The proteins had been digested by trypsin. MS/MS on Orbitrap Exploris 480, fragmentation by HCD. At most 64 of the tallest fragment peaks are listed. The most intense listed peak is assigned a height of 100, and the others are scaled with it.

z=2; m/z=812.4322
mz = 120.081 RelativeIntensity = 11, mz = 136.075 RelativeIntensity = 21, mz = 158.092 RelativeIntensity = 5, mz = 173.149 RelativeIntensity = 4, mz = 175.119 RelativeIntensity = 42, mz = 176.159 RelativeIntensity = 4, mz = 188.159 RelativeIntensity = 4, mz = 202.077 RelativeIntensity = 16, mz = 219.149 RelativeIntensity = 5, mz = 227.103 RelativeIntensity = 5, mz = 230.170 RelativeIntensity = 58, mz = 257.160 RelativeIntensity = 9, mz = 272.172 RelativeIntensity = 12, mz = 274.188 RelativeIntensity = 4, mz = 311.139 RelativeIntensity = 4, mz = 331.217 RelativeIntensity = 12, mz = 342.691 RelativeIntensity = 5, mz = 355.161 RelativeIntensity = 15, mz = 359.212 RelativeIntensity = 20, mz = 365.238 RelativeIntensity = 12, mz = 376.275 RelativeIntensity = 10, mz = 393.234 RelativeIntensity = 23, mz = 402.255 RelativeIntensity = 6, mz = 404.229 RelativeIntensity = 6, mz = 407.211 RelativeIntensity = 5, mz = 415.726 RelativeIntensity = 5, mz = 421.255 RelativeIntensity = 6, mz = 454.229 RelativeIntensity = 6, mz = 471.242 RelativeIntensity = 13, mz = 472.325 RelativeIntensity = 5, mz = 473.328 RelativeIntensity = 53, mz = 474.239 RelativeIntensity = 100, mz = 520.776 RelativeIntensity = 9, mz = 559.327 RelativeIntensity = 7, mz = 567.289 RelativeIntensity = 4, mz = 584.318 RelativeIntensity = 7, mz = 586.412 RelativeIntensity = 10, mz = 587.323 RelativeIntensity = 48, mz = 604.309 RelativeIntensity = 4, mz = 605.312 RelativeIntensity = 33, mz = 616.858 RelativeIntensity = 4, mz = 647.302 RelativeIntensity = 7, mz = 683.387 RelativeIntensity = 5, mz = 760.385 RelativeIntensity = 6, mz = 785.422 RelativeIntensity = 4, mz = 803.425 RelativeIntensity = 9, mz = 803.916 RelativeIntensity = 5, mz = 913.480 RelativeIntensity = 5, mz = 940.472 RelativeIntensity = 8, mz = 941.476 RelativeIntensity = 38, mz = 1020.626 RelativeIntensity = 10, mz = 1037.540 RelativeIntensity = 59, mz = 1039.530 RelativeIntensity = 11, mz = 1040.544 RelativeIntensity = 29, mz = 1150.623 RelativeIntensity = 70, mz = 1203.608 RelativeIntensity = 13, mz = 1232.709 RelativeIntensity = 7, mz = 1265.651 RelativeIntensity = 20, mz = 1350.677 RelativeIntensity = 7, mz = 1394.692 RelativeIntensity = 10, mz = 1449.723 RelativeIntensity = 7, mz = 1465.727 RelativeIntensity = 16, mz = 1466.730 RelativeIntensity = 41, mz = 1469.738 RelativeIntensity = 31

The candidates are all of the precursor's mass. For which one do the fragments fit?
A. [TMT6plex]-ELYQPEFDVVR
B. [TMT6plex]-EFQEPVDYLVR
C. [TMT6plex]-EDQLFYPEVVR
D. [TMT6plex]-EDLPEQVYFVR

D
Tally of matched b and y ions: 6 for A, 6 for B, 8 for C and 15 for D.

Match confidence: 99%
Fragment ions:
- b2, 474.239
- y9, 1150.623
- y8, 1037.540
- whole tag, 230.170
- b3, 587.323
- y1, 175.119
- b6, 941.476
- b7, 1040.544
- immonium Y, 136.075
- y10, 1265.651
- b1, 359.212
- int(PEQ), 355.161
- b8, 1203.608
- a1, 331.217
- immonium F, 120.081
- y2-NH3, 257.160
- p-H2O++, 803.425
- b9, 1350.677
- y4, 584.318
- a3, 559.327
- y3-NH3, 404.229
- int(PEQV), 454.229
- y3, 421.255
- p-NH3++, 803.916
- a6, 913.480
- y1-NH3, 158.092
- y5, 683.387
- int(PE), 227.103
- int(YF), 311.139
- y4-NH3, 567.289
- y2, 274.188